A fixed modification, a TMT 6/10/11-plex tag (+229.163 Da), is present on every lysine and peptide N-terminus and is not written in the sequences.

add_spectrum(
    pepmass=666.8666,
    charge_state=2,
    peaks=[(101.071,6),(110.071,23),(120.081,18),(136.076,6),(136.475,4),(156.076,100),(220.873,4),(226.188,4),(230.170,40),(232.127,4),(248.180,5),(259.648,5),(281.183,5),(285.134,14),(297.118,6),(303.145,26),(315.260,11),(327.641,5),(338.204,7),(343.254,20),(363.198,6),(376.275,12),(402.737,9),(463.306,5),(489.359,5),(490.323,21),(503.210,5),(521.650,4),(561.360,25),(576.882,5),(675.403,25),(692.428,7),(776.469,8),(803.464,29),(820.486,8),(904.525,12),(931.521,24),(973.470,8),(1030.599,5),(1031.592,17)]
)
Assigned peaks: 156.076: y1 +H, 303.145: y2 +F, 343.254: b1 +L, 490.323: b2 +F, 561.360: b3 +A, 675.403: b4 +N, 803.464: b5 +Q, 931.521: b6 +Q, 1030.599: b7 +V, 285.134: y2-H2O, 315.260: a1, 101.071: Imm-Q, 110.071: Imm-H, 120.081: Imm-F, 230.170: whole tag
Hits:
  LFANQQVFH, probability 99%
Mods: only the fixed ones; Formula: C60[13C]4H94N15[15N]O15; Precursor error: -0.2 ppm; Bond coverage: 8 of 8; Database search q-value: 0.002; From protein: LIM domain and actin binding 1 (LIMA1, A0A8C0PHB9); Termini: one end was not made by the enzyme

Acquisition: Species sampled: Canis lupus familiaris. Peptides were produced with trypsin as the protease. Instrument of acquisition: Orbitrap Fusion Lumos.